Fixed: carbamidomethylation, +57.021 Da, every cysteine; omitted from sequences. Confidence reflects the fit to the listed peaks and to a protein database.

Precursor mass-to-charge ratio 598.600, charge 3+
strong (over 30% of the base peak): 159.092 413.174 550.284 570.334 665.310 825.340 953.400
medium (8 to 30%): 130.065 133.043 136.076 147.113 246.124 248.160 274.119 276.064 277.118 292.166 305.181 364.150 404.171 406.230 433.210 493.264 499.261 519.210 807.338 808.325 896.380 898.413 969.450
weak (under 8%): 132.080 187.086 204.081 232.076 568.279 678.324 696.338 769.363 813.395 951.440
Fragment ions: 147.113 = y1, 248.160 = y2, 305.181 = y3, 406.230 = y4, 493.264 = y5, 550.284 = y6, 665.310 = y7, 825.340 = y8, 413.174 = y8++, 896.380 = y9, 953.400 = y10, 292.166 = b2, 568.279 = b4, 898.413 = b7, 969.450 = b8, 807.338 = y8-H2O, 808.325 = y8-NH3, 404.171 = y8-H2O++, 951.440 = b8-H2O, 204.081 = internal AC-CO, 232.076 = internal AC, 246.124 = internal SW-CO, 274.119 = internal SW, 276.064 = internal CD, 277.118 = internal FE, 364.150 = internal FES, 133.043 = immonium C(cam), 136.076 = immonium Y, 159.092 = immonium W
Top candidate: YKFESWGACDGSTGTK
Chance of being right: 99%
Modified residues: only the fixed ones; Formula: C78H112N20O27S; Explained intensity: 84%; Backbone bonds with an ion: 12 of 15; From protein: Midkine (Mdk, P12025); Protein's organism: Mus musculus; Neutral mass: 1792.778 Da; Residues the ladder does not order: Y1-K2, F3-E4, S5-W6

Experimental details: organism=Mus musculus. The protein sample was treated with trypsin for digestion. Precursors were fragmented using HCD; instrument: Q Exactive.